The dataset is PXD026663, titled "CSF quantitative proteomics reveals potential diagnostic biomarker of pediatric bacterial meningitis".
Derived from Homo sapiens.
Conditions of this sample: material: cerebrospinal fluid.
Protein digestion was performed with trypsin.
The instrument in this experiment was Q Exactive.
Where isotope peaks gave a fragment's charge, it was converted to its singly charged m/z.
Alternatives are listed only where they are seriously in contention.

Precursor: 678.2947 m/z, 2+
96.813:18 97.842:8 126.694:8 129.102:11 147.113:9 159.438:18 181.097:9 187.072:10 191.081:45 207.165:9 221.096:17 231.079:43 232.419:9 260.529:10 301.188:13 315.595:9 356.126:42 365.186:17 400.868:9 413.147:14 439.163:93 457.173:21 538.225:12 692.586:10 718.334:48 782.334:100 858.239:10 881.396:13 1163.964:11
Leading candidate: EPM[+15.9949]TVSSDQM[+15.9949]AK (prob. 90%)
Calculated mass: 1354.5745 Da; Precursor error: +0.3 ppm; Share of listed intensity explained: 42%; Backbone bonds with an ion: 4 of 11; Source protein: Carbonic anhydrase 3 (CA3, P07451); Organism: Homo sapiens; Neutral mass: 1354.575 Da; Residues the ladder does not order: E1-T4, S6-Q9, M10-A11
Peak assignments: 129.102 -> y1-H2O, 147.113 -> y1, 301.188 -> y3-CH4SO, 356.126 -> b3-H2O, 365.186 -> y3, 457.173 -> b4-H2O, 718.334 -> y7-CH4SO, 782.334 -> y7, 881.396 -> y8